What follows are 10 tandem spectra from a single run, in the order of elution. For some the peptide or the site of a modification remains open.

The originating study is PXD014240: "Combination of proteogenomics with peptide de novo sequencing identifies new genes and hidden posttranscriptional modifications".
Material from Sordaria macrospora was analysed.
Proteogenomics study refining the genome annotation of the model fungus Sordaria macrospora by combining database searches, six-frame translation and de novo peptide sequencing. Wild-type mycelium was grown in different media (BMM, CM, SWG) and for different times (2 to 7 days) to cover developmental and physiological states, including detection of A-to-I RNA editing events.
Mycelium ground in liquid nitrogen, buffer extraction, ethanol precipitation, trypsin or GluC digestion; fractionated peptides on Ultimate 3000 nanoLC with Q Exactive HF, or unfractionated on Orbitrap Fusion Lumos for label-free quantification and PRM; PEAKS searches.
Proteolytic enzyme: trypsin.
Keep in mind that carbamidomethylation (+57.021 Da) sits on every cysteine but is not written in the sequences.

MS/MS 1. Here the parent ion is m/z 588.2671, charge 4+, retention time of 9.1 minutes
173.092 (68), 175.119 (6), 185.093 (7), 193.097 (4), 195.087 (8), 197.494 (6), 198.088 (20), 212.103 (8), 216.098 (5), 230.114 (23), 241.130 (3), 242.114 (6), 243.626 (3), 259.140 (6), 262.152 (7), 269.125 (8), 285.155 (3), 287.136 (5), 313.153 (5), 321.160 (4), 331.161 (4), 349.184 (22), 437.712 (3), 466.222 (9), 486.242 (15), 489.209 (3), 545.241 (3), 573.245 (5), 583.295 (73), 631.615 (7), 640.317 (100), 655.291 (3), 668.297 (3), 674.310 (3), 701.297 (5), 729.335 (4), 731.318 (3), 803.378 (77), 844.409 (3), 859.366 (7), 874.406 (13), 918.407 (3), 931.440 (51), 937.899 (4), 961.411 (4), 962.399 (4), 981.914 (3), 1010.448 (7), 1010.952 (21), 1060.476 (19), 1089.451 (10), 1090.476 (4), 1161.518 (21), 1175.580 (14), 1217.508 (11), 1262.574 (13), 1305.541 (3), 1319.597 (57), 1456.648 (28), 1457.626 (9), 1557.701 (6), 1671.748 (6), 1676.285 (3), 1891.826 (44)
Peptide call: TAGTGAGYNTHGTTEGAYGPHSSR
Assignment confidence: 99%
Neutral mass: 2349.039 Da
Interpreted peaks:
173.092,b2
175.119,y1
195.087,internal HG
198.088,internal NT-H2O
212.103,b3-H2O
216.098,internal NT
230.114,b3
243.626,y4^2+
262.152,y2
287.136,internal AGTG
313.153,b4-H2O
331.161,b4
349.184,y3
437.712,y8^2+
466.222,y9^2+
486.242,y4
545.241,y22^4+
583.295,y5
640.317,y6
701.297,b15-H2O^2+
803.378,y7
874.406,y8
931.440,y9
937.899,y18-NH3^2+
1010.448,y20^2+
1060.476,y10
1161.518,y11
1262.574,y12
1319.597,y13
1456.648,y14
1557.701,y15
1671.748,y16
1891.826,y18

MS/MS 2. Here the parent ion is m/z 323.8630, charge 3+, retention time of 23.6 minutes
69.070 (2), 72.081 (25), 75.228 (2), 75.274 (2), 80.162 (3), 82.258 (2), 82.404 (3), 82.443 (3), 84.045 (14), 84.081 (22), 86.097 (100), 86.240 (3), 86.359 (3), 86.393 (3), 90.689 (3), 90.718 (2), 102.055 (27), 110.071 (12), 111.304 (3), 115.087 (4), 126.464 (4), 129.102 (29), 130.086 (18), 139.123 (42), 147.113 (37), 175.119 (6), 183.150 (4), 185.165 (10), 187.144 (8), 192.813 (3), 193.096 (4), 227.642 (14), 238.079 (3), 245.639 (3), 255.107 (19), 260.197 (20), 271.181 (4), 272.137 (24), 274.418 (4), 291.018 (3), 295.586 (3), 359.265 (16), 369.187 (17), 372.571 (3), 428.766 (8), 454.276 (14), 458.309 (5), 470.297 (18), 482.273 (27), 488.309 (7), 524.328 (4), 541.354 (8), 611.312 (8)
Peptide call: DRPLEVLK
Assignment confidence: 99%
Neutral mass: 968.567 Da
Interpreted peaks:
72.081,Imm-V
84.045,Imm-E-H2O
84.081,Imm-K-NH3
86.097,Imm-L/I
102.055,Imm-E
129.102,y1-H2O
130.086,y1-NH3
147.113,y1
255.107,b2-NH3
260.197,y2
272.137,b2
359.265,y3
369.187,b3
454.276,a4
470.297,y4-H2O
482.273,b4
488.309,y4
611.312,b5

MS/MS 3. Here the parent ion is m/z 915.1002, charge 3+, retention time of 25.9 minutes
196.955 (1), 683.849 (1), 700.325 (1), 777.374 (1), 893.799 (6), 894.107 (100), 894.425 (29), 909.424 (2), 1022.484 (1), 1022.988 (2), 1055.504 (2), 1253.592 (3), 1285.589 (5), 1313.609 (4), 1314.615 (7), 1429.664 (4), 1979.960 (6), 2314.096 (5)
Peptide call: (+42.01)-AATEREPTSSIEGSSPNRPQM(+15.99)FHR
Assignment confidence: 60%
Neutral mass: 2742.279 Da
Interpreted peaks:
700.325,b6
909.424,precursor-NH3^3+
1022.484,y18^2+
1022.988,y18^2+ iso1
1314.615,b12
1429.664,y12
1979.960,y18-CH4SO

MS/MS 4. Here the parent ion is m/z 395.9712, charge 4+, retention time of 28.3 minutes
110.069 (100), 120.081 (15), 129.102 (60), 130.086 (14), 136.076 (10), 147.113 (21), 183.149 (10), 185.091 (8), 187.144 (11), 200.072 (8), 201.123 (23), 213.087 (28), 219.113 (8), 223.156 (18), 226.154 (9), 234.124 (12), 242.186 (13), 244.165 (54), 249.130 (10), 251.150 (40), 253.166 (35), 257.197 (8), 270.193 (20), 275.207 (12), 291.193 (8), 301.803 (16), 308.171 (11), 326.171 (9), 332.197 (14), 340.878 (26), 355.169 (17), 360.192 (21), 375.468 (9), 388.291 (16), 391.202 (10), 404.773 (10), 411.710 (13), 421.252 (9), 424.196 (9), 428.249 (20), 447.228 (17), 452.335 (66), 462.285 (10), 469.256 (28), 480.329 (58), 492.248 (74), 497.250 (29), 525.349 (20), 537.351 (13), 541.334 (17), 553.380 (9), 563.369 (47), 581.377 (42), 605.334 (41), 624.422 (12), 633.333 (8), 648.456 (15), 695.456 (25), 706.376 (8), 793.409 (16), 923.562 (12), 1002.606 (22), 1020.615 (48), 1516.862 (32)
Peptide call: M(+15.99)YLHPDIAVHLKK
Assignment confidence: 99%
Neutral mass: 1579.856 Da
Interpreted peaks:
110.069,Imm-H
129.102,y1-H2O
130.086,y1-NH3
136.076,Imm-Y
147.113,y1
257.197,y2-H2O
275.207,y2
308.171,internal AVH
326.171,internal PDI
340.878,y9^3+
360.192,b3-CH4SO
388.291,y3
404.773,y7^2+
424.196,b3
462.285,y8^2+
497.250,b4-CH4SO
525.349,y4
624.422,y5
633.333,internal PDIAVH
695.456,y6
923.562,y8
1002.606,y9-H2O
1020.615,y9

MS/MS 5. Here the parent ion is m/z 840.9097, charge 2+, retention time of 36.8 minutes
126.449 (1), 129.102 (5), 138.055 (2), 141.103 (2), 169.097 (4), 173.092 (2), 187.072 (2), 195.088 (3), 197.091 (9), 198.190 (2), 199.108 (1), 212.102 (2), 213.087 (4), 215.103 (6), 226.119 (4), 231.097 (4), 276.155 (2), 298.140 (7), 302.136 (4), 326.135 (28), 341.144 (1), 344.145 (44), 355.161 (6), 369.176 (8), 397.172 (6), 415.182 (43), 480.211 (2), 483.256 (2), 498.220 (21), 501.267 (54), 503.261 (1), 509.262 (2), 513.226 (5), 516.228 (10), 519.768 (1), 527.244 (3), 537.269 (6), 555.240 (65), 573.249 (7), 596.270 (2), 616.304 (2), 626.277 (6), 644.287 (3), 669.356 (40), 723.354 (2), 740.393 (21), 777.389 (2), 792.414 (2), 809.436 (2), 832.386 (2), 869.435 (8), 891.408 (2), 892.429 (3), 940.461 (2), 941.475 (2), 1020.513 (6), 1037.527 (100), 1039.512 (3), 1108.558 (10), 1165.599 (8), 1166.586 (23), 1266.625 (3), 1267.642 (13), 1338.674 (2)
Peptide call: (+42.01)-ATEATGAPAEAPAPQEK
Assignment confidence: 99%
Neutral mass: 1679.805 Da
Interpreted peaks:
129.102,y1-H2O
141.103,internal AP-CO
169.097,internal AP
173.092,internal AT
197.091,b2-H2O
213.087,internal TE-H2O
215.103,b2
226.119,internal PQ
231.097,internal TE
276.155,y2
298.140,internal PAE
302.136,internal TEA
326.135,b3-H2O
344.145,b3
355.161,internal PQE
369.176,internal APAE
397.172,b4-H2O
415.182,b4
483.256,y4-H2O
498.220,b5-H2O
501.267,y4
516.228,b5
537.269,internal PAEAPA
555.240,b6-H2O
573.249,b6
626.277,b7-H2O
644.287,b7
669.356,y6
740.393,y7
832.386,precursor-NH3^2+
869.435,y8
940.461,y9
1037.527,y10
1108.558,y11
1266.625,y13

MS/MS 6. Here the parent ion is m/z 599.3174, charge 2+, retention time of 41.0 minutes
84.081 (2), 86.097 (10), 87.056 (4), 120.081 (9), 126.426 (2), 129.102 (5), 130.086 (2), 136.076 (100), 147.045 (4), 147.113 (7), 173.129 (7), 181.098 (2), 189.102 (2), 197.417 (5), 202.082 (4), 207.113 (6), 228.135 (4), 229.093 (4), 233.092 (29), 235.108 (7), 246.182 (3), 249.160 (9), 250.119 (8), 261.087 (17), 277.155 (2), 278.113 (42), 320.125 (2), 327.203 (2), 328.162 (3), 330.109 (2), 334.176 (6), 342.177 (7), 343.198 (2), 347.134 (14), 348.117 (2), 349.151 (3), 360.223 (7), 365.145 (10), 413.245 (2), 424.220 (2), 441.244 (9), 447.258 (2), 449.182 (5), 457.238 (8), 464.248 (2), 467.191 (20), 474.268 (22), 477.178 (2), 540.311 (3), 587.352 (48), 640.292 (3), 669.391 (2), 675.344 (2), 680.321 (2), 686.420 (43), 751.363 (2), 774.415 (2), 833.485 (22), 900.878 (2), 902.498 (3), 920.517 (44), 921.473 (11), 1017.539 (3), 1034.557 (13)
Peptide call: YNSFVLNNVK
Assignment confidence: 99%
Neutral mass: 1196.620 Da
Interpreted peaks:
84.081,Imm-K-NH3
86.097,Imm-L/I
87.056,Imm-N
120.081,Imm-F
129.102,y1-H2O
130.086,y1-NH3
136.076,Imm-Y
147.113,y1
202.082,internal NS
207.113,internal SF-CO
228.135,internal LN
229.093,internal NN
235.108,internal SF
246.182,y2
250.119,a2
261.087,b2-NH3
278.113,b2
327.203,internal VLN
328.162,internal NNV
334.176,internal SFV
342.177,internal LNN
343.198,y3-NH3
347.134,b3-H2O
348.117,b3-NH3
349.151,internal NSF
360.223,y3
365.145,b3
441.244,internal VLNN
447.258,internal SFVL
457.238,y4-NH3
474.268,y4
587.352,y5
669.391,y6-NH3
686.420,y6
833.485,y7
902.498,y8-H2O
920.517,y8
1017.539,y9-NH3
1034.557,y9

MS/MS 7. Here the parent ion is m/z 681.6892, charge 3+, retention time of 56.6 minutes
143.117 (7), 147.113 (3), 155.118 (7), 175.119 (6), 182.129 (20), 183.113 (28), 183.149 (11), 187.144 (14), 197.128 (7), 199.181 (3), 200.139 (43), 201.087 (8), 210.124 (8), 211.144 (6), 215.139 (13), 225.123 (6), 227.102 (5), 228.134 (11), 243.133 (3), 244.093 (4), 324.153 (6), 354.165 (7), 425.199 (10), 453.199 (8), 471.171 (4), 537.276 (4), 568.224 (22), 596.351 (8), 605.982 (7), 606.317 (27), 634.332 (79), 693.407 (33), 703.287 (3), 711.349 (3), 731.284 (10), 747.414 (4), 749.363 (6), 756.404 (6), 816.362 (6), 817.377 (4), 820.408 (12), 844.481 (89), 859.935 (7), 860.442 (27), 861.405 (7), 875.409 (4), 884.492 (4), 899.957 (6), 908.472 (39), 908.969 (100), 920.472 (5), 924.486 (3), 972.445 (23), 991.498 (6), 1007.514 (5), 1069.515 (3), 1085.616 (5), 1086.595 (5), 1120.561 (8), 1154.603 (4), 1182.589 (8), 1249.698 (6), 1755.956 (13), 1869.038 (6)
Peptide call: QVPPEEDYLKPLPGSFAR
Assignment confidence: 90%
Neutral mass: 2042.046 Da
Interpreted peaks:
175.119,y1
200.139,a2
210.124,b2-H2O
228.134,b2
324.153,internal PPE
453.199,internal PPEE
471.171,internal PEED
537.276,y5
568.224,internal PPEED
605.982,y16^3+
634.332,y6
731.284,internal PPEEDY
747.414,y7
844.481,y8
859.935,y15^2+
899.957,y16-NH3^2+
908.472,y16^2+
1182.589,b10-NH3

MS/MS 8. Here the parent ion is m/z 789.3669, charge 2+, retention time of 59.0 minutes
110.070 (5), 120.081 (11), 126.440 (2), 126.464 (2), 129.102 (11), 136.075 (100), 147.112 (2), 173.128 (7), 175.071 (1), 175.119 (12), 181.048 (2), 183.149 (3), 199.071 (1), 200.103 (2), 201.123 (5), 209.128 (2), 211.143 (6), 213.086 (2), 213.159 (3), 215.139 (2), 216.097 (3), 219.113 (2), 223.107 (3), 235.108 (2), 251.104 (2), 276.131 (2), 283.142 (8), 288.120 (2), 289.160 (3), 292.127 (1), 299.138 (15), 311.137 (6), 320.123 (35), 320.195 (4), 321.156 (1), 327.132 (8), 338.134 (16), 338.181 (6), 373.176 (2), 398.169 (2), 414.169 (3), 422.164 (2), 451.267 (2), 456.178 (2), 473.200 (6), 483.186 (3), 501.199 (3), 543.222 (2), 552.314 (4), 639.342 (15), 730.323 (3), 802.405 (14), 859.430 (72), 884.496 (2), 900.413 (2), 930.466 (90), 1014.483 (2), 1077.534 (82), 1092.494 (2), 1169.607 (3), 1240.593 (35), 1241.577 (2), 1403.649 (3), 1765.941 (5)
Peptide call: SSYYFAGYSTLYR
Assignment confidence: 99%
Neutral mass: 1576.719 Da
Interpreted peaks:
120.081,Imm-F
136.075,Imm-Y
175.071,b2
175.119,y1
215.139,internal TL
219.113,internal FA
223.107,internal SY-CO
251.104,internal SY
283.142,internal YF-CO
292.127,internal AGY
299.138,internal YY-CO
311.137,internal YF
320.123,b3-H2O
321.156,y2-NH3
327.132,internal YY
338.134,b3
338.181,y2
451.267,y3
473.200,a4
483.186,b4-H2O
501.199,b4
552.314,y4
639.342,y5
802.405,y6
859.430,y7
930.466,y8
1077.534,y9
1240.593,y10
1403.649,y11

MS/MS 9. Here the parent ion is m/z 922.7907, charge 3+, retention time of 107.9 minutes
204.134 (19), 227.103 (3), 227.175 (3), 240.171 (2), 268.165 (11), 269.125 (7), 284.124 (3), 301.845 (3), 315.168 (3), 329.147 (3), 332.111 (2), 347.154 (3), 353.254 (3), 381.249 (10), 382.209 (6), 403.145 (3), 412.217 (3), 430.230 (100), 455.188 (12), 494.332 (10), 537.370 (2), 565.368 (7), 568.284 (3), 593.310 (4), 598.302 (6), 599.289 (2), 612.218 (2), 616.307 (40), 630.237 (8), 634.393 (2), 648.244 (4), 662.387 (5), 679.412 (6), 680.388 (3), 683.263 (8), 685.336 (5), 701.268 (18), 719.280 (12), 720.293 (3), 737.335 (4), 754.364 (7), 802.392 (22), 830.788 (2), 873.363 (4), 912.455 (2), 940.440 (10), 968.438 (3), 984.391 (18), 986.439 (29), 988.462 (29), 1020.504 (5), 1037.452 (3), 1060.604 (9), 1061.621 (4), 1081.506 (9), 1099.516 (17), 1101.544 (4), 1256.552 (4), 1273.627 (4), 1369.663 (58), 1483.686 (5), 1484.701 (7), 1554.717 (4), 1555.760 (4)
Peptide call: SSATDDAAPGIILANPGNLWWWPEGK
Assignment confidence: 99%
Neutral mass: 2765.350 Da
Interpreted peaks:
204.134,y2
227.103,internal PE
227.175,internal II
268.165,internal PGI
269.125,internal NPG
284.124,internal PEG
315.168,y3-H2O
329.147,b4-H2O
347.154,b4
381.249,internal PGII
382.209,internal PGNL
403.145,internal ATDD
412.217,y4-H2O
430.230,y4
494.332,internal PGIIL
565.368,internal PGIILA
568.284,internal PGNLW
598.302,y5-H2O
599.289,y5-NH3
616.307,y5
630.237,b7-H2O
648.244,b7
685.336,y11^2+
701.268,b8-H2O
719.280,b8
754.364,internal PGNLWW
802.392,y6
873.363,b10
968.438,b11-H2O
986.439,b11
988.462,y7
1081.506,b12-H2O
1099.516,b12
1101.544,y8
1369.663,y11
1483.686,y12
1484.701,y12 iso1

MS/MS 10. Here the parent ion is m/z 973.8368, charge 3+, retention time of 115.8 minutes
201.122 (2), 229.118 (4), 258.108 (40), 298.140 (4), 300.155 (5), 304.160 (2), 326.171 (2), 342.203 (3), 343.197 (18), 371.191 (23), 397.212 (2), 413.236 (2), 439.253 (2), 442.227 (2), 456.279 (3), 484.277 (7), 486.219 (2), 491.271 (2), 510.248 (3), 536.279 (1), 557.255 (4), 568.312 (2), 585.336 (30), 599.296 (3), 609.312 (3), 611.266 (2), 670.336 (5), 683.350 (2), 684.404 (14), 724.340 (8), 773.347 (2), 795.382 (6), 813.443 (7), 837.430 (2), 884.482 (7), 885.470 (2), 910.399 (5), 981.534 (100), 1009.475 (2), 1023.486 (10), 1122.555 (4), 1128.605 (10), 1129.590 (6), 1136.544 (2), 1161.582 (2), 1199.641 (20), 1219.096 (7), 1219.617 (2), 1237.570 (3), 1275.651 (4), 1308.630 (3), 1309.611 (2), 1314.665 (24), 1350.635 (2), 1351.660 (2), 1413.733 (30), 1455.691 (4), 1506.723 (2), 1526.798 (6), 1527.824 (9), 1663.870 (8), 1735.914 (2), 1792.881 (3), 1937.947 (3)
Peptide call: AADLIDALDVGMAHIVDAFPAEVPAIER
Assignment confidence: 99%
Neutral mass: 2918.489 Da
Interpreted peaks:
201.122,internal DL-CO
229.118,internal DL
258.108,b3
298.140,internal PAE
300.155,internal ADL
304.160,y2
326.171,internal EVP
342.203,internal DLI
343.197,a4
371.191,b4
413.236,internal ADLI
456.279,a5
484.277,b5
491.271,y9^2+
568.312,y5-NH3
585.336,y5
599.296,b6
670.336,b7
684.404,y6
813.443,y7
884.482,y8
981.534,y9
1128.605,y10
1199.641,y11
1314.665,y12
1413.733,y13
1526.798,y14
1663.870,y15